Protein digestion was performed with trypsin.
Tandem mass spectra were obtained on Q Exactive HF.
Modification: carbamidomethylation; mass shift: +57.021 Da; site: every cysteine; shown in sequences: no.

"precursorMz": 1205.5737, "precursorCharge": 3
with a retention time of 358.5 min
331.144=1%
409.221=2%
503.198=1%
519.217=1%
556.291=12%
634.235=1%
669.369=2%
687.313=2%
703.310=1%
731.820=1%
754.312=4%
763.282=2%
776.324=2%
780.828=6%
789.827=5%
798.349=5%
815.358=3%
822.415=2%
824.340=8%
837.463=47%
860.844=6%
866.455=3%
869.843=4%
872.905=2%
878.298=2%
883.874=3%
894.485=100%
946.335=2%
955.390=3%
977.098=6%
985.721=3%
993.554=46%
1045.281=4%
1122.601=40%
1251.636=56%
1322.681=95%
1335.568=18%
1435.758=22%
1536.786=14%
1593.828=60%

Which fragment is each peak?
331.144 (int. ACV) | 409.221 (y3) | 519.217 (b4) | 556.291 (y4) | 634.235 (b5) | 669.369 (y5) | 754.312 (b13^2) | 763.282 (b6) | 780.828 (b14-H2O^2) | 789.827 (b14^2) | 837.463 (y7) | 860.844 (b15-H2O^2) | 869.843 (b15^2) | 878.298 (b7) | 894.485 (y8) | 993.554 (y9) | 1122.601 (y10) | 1251.636 (y11) | 1322.681 (y12) | 1335.568 (b11) | 1435.758 (y13) | 1536.786 (y14) | 1593.828 (y15)

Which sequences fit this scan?
LM(+15.99)EEDEDKETVGDACVALGTLAEEVGPAIFFSR, probability 0.99

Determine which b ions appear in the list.
b4, b5, b6, b7, b11, b13, b14 and b15.